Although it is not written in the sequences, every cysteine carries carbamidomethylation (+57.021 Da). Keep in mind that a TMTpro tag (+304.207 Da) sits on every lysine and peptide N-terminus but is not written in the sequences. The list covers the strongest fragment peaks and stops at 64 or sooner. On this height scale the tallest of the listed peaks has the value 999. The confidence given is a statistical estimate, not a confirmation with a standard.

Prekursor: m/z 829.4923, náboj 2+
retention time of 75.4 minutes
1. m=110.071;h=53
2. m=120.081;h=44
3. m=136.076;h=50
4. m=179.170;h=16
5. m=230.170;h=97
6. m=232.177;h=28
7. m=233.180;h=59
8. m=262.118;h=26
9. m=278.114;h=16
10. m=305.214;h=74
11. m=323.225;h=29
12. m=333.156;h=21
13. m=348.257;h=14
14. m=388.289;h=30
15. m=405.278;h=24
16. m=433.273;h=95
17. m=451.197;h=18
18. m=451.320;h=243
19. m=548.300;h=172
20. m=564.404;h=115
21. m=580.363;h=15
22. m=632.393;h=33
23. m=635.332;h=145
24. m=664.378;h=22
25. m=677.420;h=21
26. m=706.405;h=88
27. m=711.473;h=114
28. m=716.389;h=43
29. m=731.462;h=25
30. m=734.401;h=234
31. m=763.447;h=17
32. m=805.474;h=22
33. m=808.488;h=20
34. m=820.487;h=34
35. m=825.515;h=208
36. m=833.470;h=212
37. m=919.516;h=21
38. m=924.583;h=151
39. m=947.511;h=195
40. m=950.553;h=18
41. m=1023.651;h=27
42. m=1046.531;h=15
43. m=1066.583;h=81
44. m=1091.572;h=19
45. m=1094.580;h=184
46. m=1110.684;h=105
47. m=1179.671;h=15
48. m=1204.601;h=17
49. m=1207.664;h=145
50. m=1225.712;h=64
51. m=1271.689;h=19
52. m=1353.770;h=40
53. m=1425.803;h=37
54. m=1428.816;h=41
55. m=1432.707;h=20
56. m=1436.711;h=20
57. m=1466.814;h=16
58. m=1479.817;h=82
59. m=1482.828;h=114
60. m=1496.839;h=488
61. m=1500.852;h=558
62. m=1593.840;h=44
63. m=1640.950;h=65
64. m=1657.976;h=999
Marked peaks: 451.320 is y1 +K | 564.404 is y2 +L | 711.473 is y3 +F | 825.515 is y4 +N | 924.583 is y5 +V | 1023.651 is y6 +V | 1110.684 is y7 +S | 1225.712 is y8 +D | 433.273 is b1 +Q | 548.300 is b2 +D | 635.332 is b3 +S | 734.401 is b4 +V | 833.470 is b5 +V | 947.511 is b6 +N | 1094.580 is b7 +F | 1207.664 is b8 +L | 808.488 is y4-NH3 | 716.389 is b4-H2O | 405.278 is a1 | 706.405 is a4 | 805.474 is a5 | 919.516 is a6 | 1066.583 is a7 | 1179.671 is a8 | 820.487 is parent-H2O 2+ | 1657.976 is parent | 262.118 is internal NF | 120.081 is imm(F) | 305.214 is intact tag
Top hit: QDSVVNFLK
Certainty: high
Chemical formula: C63[13C]14H126N14[15N]4O21 | Bonds covered: 8 of 8 | Organism: Rattus norvegicus | Measured neutral mass: 1656.970 Da

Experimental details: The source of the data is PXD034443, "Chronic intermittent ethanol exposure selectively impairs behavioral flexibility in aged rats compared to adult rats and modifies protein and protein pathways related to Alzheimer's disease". The sample originates from Rattus norvegicus. Recorded for this sample: material: hippocampus; time: aged (70 weeks old at start); tmt mix: ethanol gavage and water gavage rats; fraction: 10. The digest was prepared with trypsin. Which instrument? Q Exactive HF.